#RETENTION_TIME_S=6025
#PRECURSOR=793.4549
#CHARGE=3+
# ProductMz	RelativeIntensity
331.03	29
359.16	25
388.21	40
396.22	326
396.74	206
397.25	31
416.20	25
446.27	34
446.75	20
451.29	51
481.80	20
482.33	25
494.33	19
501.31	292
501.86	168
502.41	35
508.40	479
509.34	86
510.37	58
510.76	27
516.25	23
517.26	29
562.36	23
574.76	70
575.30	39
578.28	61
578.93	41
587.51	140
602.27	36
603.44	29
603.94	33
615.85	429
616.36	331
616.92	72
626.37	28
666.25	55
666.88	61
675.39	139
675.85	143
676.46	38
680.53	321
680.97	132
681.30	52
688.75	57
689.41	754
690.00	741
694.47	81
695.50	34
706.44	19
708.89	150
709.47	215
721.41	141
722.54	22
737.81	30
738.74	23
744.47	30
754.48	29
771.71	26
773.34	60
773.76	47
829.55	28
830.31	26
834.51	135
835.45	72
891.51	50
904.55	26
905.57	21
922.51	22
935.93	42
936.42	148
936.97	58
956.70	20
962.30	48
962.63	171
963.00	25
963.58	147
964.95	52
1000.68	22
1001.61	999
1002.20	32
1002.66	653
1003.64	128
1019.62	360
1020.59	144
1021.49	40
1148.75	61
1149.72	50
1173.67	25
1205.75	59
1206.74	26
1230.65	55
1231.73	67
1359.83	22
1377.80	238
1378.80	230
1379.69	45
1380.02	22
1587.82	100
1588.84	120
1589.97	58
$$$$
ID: (+304.21)-YGPVLGAGPGGFPLPWGK(+304.21)
Confidence in the match: 99%
Other contenders: none
Precursor mass error: -0.6 ppm
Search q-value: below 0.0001
Taxon: Streptomyces formicae
Identified fragments:
| m/z | ion |
|---|---|
| 396.22 | y4++ |
| 451.29 | y1+ |
| 501.31 | y6++ |
| 508.40 | y2+ |
| 509.34 | y2+ isotope |
| 587.51 | b10++ |
| 615.85 | b11++ |
| 680.53 | y10++ |
| 689.41 | b12++ |
| 694.47 | y3+ |
| 695.50 | y3+ isotope |
| 708.89 | y11++ |
| 721.41 | b4+ |
| 722.54 | b4+ isotope |
| 744.47 | y12++ |
| 829.55 | y14++ |
| 834.51 | b5+ |
| 835.45 | b5+ isotope |
| 891.51 | b6+ |
| 904.55 | y5+ |
| 936.42 | b16++ |
| 962.63 | b7+ |
| 1001.61 | y6+ |
| 1019.62 | b8+ |
| 1020.59 | b8+ isotope |
| 1148.75 | y7+ |
| 1149.72 | y7+ isotope |
| 1173.67 | b10+ |
| 1205.75 | y8+ |
| 1206.74 | y8+ isotope |
| 1230.65 | b11+ |
| 1359.83 | y10+ |
| 1377.80 | b12+ |
| 1378.80 | b12+ isotope |
| 1587.82 | b14+ |
| 1588.84 | b14+ isotope |

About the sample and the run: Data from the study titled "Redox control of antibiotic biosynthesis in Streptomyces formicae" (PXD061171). The sample under study is from Streptomyces formicae. Sample details: material: whole-cell biomass; medium: SFM agar; time: 5 days growth. Cleavage enzyme: trypsin. Precursors were fragmented using CID; instrument: Orbitrap Eclipse. Fragment masses are of low resolution, good to about 0.5 m/z.